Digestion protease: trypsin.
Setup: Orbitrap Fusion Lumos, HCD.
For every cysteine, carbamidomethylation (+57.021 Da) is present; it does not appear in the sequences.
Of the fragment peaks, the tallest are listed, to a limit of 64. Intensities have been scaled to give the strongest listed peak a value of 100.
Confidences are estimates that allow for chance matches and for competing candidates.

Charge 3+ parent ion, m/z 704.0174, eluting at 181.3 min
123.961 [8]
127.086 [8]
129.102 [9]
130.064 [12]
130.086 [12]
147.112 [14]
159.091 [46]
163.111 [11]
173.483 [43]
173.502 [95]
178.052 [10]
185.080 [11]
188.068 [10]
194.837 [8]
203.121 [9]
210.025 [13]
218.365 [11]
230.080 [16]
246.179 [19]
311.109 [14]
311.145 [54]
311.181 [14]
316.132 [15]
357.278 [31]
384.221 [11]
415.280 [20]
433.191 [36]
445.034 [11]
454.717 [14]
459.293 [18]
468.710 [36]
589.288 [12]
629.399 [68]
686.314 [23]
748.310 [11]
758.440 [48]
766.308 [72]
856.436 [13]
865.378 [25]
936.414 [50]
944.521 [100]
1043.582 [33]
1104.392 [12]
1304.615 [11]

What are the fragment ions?
147.112 (y1 +K) | 246.179 (y2 +V) | 459.293 (y4 +NV) | 629.399 (y6 +GL) | 758.440 (y7 +E) | 944.521 (y8 +W) | 1043.582 (y9 +V) | 311.109 (b2 +YM[Oxidation]) | 766.308 (b7) | 865.378 (b8 +V) | 936.414 (b9 +A) | 129.102 (y1-H2O) | 130.086 (y1-NH3) | 316.132 (WE internal) | 384.221 (GLNV internal) | 159.091 (Imm-W)

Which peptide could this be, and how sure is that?
#1 YM[Oxidation]N[Deamidated]SGPVVAMVWEGLNVVK [0.90]